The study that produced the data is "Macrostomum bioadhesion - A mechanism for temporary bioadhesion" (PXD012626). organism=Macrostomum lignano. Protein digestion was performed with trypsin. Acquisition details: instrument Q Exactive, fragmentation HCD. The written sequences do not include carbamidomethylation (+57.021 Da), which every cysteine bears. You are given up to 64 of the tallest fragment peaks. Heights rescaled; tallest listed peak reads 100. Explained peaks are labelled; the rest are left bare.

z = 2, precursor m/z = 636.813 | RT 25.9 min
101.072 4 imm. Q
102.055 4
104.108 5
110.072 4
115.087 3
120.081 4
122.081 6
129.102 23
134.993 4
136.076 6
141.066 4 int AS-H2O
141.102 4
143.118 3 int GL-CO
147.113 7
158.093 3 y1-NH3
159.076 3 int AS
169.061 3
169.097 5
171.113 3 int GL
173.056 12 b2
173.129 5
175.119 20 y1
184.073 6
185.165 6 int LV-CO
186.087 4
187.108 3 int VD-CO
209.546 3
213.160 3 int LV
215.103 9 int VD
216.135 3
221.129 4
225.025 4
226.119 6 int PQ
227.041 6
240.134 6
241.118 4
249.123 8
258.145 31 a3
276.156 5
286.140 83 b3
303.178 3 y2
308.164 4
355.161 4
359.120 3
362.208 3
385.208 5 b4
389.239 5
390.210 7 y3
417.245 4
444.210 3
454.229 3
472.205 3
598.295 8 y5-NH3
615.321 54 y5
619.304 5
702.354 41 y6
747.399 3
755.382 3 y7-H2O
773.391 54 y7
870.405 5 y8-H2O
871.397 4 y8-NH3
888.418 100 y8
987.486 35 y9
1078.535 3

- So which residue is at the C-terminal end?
  The residue is arginine (R).

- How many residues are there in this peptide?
  It has 12 residues.

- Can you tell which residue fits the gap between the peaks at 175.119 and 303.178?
  The residue matching the gap of 128.059 is glutamine (Q), residue mass 128.059.

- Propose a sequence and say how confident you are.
  DGLVDASPQSQR
Assignment confidence: near certain